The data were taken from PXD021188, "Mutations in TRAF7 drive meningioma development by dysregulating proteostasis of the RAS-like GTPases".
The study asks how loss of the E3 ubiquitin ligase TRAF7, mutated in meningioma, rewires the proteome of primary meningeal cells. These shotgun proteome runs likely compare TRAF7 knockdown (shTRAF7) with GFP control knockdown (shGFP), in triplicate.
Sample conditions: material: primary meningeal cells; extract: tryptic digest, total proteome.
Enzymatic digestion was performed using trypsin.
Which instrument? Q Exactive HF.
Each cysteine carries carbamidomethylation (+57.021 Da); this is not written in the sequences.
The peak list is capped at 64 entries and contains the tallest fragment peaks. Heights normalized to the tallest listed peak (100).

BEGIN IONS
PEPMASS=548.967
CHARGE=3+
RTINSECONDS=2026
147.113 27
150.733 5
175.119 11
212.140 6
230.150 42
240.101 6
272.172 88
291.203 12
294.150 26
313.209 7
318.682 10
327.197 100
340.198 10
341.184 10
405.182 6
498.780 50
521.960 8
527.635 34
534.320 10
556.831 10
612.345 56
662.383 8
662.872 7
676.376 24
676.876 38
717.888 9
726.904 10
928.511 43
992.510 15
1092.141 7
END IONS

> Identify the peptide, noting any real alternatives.
RRKPDTIEVQQM[+15.9949]K
Posterior probability: 0.99
Next best: none close

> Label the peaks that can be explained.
[(147.113, "y(1)"), (230.150, "y(2)-CH4SO"), (294.150, "y(2)"), (313.209, "b(2)"), (318.682, "b(5)-NH3(2+)"), (327.197, "b(5)(2+)"), (341.184, "internal KPD"), (405.182, "y(3)-NH3"), (498.780, "b(8)(2+)"), (527.635, "parent-CH4SO(3+)"), (612.345, "b(10)(2+)"), (676.376, "b(11)(2+)"), (676.876, "b(11)(2+) isotope"), (928.511, "y(8)-CH4SO"), (992.510, "y(8)")]

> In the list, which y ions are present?
y1, y2 and y8.

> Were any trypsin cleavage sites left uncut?
Yes, 2: after R1 and R2.

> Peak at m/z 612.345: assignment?
What appears at m/z 612.345 is b(10)(2+), namely the first 10 residues (RRKPDTIEVQ), charge 2+.